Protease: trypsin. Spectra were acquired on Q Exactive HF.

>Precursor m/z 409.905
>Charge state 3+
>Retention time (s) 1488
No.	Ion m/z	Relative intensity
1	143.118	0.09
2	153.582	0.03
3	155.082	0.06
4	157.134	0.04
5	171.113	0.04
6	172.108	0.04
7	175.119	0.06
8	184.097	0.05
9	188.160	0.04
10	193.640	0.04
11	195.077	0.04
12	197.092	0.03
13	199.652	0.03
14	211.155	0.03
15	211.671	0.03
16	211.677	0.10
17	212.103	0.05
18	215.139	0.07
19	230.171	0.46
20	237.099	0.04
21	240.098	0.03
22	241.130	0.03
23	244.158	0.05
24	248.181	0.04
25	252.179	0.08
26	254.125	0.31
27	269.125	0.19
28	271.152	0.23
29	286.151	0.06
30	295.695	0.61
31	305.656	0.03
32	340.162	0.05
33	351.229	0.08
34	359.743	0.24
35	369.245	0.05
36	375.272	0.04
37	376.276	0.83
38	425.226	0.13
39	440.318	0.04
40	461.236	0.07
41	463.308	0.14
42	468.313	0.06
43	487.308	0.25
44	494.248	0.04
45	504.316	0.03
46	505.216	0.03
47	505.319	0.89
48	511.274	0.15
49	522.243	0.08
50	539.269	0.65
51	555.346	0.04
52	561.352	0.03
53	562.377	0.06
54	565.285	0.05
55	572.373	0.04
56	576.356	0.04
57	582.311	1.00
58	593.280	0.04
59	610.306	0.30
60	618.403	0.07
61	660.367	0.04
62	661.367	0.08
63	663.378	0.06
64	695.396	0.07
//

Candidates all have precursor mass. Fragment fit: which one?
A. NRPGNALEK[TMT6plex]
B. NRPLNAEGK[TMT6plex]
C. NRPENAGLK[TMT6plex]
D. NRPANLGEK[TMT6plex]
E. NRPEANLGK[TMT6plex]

Option: A; peptide: NRPGNALEK[TMT6plex]. Matched b and y ions per candidate: 8 for A, 2 for B, 2 for C, 3 for D and 2 for E.

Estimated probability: 99%
Annotated peaks: 155.082 int. PG; 230.171 intact tag; 244.158 y2-H2O++; 254.125 b2-NH3; 269.125 int. PGN; 271.152 b2; 305.656 b6++; 340.162 int. PGNA; 376.276 y1; 425.226 b4; 487.308 y2-H2O; 505.319 y2; 511.274 a5; 522.243 b5-NH3; 539.269 b5; 582.311 a6; 593.280 b6-NH3; 610.306 b6; 618.403 y3